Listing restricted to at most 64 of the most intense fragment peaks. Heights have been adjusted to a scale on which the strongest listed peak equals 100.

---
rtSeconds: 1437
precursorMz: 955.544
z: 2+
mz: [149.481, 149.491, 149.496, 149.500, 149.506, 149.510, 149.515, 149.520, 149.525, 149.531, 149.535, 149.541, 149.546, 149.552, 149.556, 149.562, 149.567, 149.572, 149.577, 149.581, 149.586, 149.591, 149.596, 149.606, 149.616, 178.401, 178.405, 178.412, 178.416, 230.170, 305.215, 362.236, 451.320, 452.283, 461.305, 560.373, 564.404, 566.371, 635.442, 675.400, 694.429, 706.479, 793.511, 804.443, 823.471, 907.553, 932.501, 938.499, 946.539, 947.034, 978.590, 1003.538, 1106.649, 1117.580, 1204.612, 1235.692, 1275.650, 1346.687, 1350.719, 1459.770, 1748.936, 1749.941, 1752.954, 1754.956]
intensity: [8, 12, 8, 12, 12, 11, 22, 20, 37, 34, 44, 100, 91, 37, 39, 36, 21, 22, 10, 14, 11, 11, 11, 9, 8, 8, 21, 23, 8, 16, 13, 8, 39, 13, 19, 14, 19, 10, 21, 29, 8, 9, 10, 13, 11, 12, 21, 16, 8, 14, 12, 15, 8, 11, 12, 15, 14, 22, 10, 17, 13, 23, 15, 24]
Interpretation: [+304.2071]-GVVDEQANSAALK[+304.2071]
Estimated confidence: near certain, 99%
Elemental formula: C70[13C]14H142N18[15N]4O27 | Theoretical neutral mass: 1909.0766 Da | Matched intensity: 31% | Backbone bonds with an ion: 12 of 12 | From protein: Protein phosphatase 1 regulatory subunit 21 (PPP1R21, Q6ZMI0) | Location: 30-42 | Protein's organism: Homo sapiens | Stretches of unproven order: none
Fragment annotation: y1+ (451.320); y2+ (564.404); y3+ (635.442); y4+ (706.479); y5+ (793.511); y6+ (907.553); y7+ (978.590); y8+ (1106.649); y9+ (1235.692); y10+ (1350.719); b1+ (362.236); b2+ (461.305); b3+ (560.373); b4+ (675.400); b5+ (804.443); b6+ (932.501); b7+ (1003.538); b8+ (1117.580); b9+ (1204.612); b10+ (1275.650); b11+ (1346.687); b12+ (1459.770); parent-H2O++ (946.539); parent-NH3++ (947.034); intact tag (305.215)

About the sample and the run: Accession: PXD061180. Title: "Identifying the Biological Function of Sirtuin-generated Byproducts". The sample derives from Homo sapiens. Proteins were digested with trypsin. Fragmentation was carried out by HCD, with Orbitrap Fusion Lumos as the instrument.